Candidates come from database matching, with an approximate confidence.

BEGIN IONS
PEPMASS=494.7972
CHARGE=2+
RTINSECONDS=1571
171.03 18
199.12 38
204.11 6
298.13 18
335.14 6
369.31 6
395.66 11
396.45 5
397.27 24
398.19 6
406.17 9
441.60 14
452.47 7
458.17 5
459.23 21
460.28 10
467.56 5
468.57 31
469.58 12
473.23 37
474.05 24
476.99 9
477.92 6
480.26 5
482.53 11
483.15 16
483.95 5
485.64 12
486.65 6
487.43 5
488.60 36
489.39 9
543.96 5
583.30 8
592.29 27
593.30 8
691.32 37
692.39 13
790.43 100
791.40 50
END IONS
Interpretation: VVVVVSAMGK [99%]
Calculated monoisotopic mass: 987.5787 Da
Error: +1.2 ppm
Backbone bonds with an ion: 6 of 9
Residues whose order the peaks leave open: V5-S6, G9-K10
Matched peaks: 171.03: a2+; 199.12: b2+; 204.11: y2+; 298.13: b3+; 335.14: y3+; 369.31: a4+; 395.66: y8++; 397.27: b4+; 398.19: b4+ isotope; 406.17: y4+; 485.64: parent-H2O++; 583.30: b6+; 592.29: y6+; 593.30: y6+ isotope; 691.32: y7+; 692.39: y7+ isotope; 790.43: y8+; 791.40: y8+ isotope

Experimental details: organism=Eubacterium limosum. Recorded for this sample: strain: ATCC 8486; genome: CP019962.1; material: cells; treatment: gamma-butyrobetaine as growth substrate; dose: 50 mM; medium: defined anaerobic low salt medium. Digestion enzyme: trypsin. The mass spectrometer was Orbitrap Fusion. The fragment scans are low resolution (about ±0.5 m/z).